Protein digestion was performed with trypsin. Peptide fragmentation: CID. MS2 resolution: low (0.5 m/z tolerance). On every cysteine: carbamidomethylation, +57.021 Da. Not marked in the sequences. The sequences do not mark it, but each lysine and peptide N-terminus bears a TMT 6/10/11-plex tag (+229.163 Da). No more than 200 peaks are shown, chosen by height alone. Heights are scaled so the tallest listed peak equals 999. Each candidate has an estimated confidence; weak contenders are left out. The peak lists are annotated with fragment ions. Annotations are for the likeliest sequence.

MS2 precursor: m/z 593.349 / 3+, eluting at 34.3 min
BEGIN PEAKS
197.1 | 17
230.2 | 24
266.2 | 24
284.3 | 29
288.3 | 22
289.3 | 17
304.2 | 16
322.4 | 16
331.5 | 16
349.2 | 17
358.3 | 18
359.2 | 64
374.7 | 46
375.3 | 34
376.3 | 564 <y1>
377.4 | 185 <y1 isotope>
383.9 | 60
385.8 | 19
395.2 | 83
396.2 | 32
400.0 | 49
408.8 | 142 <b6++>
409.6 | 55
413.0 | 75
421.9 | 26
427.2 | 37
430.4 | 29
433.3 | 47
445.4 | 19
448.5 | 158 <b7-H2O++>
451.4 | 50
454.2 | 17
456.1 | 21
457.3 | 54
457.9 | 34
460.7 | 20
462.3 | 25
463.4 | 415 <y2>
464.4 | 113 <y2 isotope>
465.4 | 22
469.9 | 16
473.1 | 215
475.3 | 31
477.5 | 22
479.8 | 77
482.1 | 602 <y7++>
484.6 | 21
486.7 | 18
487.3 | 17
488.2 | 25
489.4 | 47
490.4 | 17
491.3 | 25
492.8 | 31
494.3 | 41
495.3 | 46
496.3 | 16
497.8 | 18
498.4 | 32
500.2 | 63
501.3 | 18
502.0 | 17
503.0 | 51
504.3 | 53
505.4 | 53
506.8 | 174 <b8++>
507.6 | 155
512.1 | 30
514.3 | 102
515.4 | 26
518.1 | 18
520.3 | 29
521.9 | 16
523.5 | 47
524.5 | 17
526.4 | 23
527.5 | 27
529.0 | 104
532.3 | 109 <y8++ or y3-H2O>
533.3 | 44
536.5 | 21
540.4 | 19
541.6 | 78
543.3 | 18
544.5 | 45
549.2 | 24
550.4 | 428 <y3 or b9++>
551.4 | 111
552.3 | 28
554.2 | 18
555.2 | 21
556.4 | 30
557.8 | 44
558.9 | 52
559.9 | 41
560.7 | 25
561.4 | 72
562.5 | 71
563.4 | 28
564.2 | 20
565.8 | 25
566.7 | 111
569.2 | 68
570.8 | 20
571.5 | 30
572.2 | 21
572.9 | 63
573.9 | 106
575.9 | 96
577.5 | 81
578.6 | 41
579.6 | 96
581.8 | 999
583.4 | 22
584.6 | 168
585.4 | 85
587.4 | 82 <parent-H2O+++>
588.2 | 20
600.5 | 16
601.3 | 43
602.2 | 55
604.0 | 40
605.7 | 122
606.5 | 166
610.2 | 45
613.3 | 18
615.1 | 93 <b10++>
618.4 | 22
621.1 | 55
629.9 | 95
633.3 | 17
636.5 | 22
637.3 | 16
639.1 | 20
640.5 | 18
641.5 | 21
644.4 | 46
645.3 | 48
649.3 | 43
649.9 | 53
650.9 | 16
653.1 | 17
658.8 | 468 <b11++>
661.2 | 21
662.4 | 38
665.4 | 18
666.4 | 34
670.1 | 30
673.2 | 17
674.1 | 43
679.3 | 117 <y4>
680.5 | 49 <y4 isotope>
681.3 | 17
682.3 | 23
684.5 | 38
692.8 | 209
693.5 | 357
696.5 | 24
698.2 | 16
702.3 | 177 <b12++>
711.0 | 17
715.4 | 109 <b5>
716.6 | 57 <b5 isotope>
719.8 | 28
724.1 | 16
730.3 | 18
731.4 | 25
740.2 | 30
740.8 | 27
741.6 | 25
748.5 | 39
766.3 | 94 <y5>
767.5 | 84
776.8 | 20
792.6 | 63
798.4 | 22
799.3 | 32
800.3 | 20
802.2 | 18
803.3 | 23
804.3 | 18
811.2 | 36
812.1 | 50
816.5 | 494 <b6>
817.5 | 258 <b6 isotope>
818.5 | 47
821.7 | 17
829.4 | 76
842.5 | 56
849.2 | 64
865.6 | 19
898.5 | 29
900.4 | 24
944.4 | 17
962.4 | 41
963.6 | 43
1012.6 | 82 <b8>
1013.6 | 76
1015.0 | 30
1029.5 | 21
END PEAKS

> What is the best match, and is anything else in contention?
GLTTLTPVSESSK (0.99)

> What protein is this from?
Sodium- and chloride-dependent creatine transporter 1 (SLC6A8, P48029), residues 615 to 627.

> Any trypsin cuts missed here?
Missed cleavages: none.

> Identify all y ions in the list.
y1, y2, y4, y5 and y7.

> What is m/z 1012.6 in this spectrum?
Ion: b8. m/z: 1012.6. Corresponds to the first 8 residues (GLTTLTPV), charge 1+.